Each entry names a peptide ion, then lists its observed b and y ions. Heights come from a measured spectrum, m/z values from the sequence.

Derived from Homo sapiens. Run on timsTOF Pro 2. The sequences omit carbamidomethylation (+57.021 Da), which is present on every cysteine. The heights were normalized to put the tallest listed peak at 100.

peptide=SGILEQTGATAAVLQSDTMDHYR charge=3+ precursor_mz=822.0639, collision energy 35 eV
258.145 (65) = b3
338.182 (51) = y2
371.229 (61) = b4
500.271 (75) = b5
628.330 (78) = b6
718.335 (57) = y12^2
729.378 (50) = b7
753.854 (26) = y13^2
804.378 (61) = y14^2
822.356 (53) = y6
839.896 (86) = y15^2
857.436 (32) = b9
868.407 (89) = y16^2
918.931 (59) = y17^2
937.383 (67) = y7
958.484 (18) = b10
982.960 (46) = y18^2
1024.415 (58) = y8
1047.481 (100) = y19^2
1100.558 (20) = b12
1104.024 (27) = y20^2
1152.474 (50) = y9
1199.627 (50) = b13
1265.558 (27) = y10

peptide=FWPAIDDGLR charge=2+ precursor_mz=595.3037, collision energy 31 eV
334.155 (35) = b2
345.224 (9) = y3
460.251 (21) = y4
502.245 (15) = b4
575.278 (11) = y5
688.362 (25) = y6
759.400 (27) = y7
856.452 (100) = y8

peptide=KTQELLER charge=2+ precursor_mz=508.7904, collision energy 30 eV
304.162 (55) = y2
417.246 (33) = y3
487.251 (46) = b4
530.330 (44) = y4
600.335 (53) = b5
659.372 (75) = y5
713.419 (9) = b6
787.431 (61) = y6
842.462 (29) = b7
888.479 (100) = y7

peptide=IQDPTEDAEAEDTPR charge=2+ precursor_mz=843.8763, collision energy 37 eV
272.172 (42) = y2
357.177 (49) = b3
488.246 (67) = y4
617.289 (100) = y5
684.320 (43) = b6
688.326 (38) = y6
799.347 (68) = b7
870.384 (57) = b8
888.406 (86) = y8
999.427 (81) = b9
1003.433 (62) = y9
1132.475 (63) = y10
1233.523 (70) = y11
1330.576 (86) = y12
1415.581 (28) = b13
1445.603 (28) = y13
1512.634 (67) = b14

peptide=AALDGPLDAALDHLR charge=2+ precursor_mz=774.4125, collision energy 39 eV
288.203 (42) = y2
371.193 (45) = b4
425.262 (46) = y3
428.214 (56) = b5
525.267 (52) = b6
540.289 (100) = y4
638.351 (35) = b7
653.373 (29) = y5
724.410 (95) = y6
753.378 (60) = b8
795.447 (63) = y7
824.415 (8) = b9
895.452 (55) = b10
910.474 (76) = y8
1023.558 (40) = y9
1120.611 (42) = y10
1123.563 (54) = b12
1177.632 (29) = y11
1292.659 (38) = y12
1405.743 (10) = y13

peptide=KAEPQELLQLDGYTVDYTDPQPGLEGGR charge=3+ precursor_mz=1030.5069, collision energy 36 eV
289.162 (37) = y3
418.204 (35) = y4
426.235 (54) = b4
455.741 (55) = y9^2
513.254 (33) = y10^2
519.285 (47) = b9^2
554.293 (26) = b5
575.827 (58) = b10^2
588.310 (31) = y6
633.340 (36) = b11^2
645.310 (60) = y12^2
661.851 (65) = b12^2
685.363 (100) = y7
702.823 (38) = y13^2
743.383 (68) = b13^2
752.357 (32) = y14^2
793.907 (48) = b14^2
796.420 (14) = b7
802.881 (75) = y15^2
813.421 (7) = y8
843.441 (63) = b15^2
884.413 (31) = y16^2
900.954 (37) = b16^2
909.504 (64) = b8
910.474 (67) = y9
912.924 (39) = y17^2
970.437 (39) = y18^2
982.486 (47) = b17^2
1025.501 (33) = y10
1026.979 (31) = y19^2
1033.010 (35) = b18^2
1037.563 (30) = b9
1090.523 (59) = b19^2
1091.008 (35) = y20^2
1126.549 (21) = y11
1147.550 (43) = y21^2
1150.647 (38) = b10
1203.079 (80) = b21^2
1204.092 (40) = y22^2
1251.605 (41) = b22^2
1289.612 (29) = y12
1336.658 (49) = b24^2
1401.179 (16) = b25^2
1404.639 (62) = y13
1503.707 (16) = y14

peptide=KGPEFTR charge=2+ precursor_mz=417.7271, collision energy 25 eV
276.167 (7) = y2
423.235 (15) = y3
552.278 (9) = y4
559.287 (5) = b5
649.330 (30) = y5
660.335 (4) = b6
706.352 (100) = y6

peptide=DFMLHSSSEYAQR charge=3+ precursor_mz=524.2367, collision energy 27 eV
263.103 (25) = b2
303.178 (40) = y2
374.215 (66) = y3
394.143 (9) = b3
453.195 (24) = b8^2
532.741 (85) = y9^2
537.278 (77) = y4
589.283 (70) = y10^2
644.286 (20) = b5
654.804 (100) = y11^2
666.321 (32) = y5
728.338 (31) = y12^2
731.318 (25) = b6
753.353 (24) = y6
818.350 (4) = b7
840.385 (6) = y7
905.382 (29) = b8
927.417 (48) = y8
1034.425 (10) = b9
1064.476 (27) = y9
1177.560 (5) = y10

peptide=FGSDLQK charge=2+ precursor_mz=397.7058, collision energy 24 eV
275.171 (17) = y2
292.129 (13) = b3
388.255 (21) = y3
407.156 (15) = b4
503.282 (9) = y4
590.314 (52) = y5
647.336 (100) = y6
648.299 (17) = b6

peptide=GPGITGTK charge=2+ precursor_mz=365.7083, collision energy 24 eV
212.103 (17) = b3
248.160 (15) = y2
305.182 (14) = y3
325.187 (16) = b4
406.230 (48) = y4
519.314 (11) = y5
576.335 (100) = y6
584.304 (11) = b7
673.388 (7) = y7

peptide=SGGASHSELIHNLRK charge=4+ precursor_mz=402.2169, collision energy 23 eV
416.298 (57) = y3
530.341 (65) = y4
555.325 (100) = y9^2
667.400 (62) = y5
1109.643 (23) = y9

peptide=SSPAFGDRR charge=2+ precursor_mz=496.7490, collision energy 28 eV
272.124 (73) = b3
331.220 (70) = y2
343.161 (41) = b4
503.268 (100) = y4
547.251 (79) = b6
650.337 (43) = y5
662.278 (61) = b7
721.374 (51) = y6
818.379 (60) = b8
818.427 (31) = y7

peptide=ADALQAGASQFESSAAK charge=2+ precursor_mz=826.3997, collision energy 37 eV
258.108 (61) = b3
371.193 (50) = b4
376.219 (35) = y4
463.251 (24) = y5
499.251 (66) = b5
570.288 (58) = b6
592.294 (53) = y6
627.310 (38) = b7
698.347 (63) = b8
739.362 (100) = y7
785.379 (62) = b9
867.421 (28) = y8
913.437 (29) = b10
954.453 (46) = y9
1025.490 (51) = y10
1060.506 (32) = b11
1082.511 (71) = y11
1153.548 (41) = y12
1189.548 (32) = b12
1276.580 (32) = b13
1281.607 (82) = y13
1434.650 (38) = b15

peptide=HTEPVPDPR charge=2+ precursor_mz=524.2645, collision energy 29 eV
239.114 (27) = b2
272.172 (100) = y2
368.156 (23) = b3
465.209 (10) = b4
484.251 (10) = y4
564.278 (24) = b5
583.320 (10) = y5
661.330 (11) = b6
680.373 (24) = y6
776.357 (60) = b7
809.415 (17) = y7
873.410 (16) = b8
910.463 (16) = y8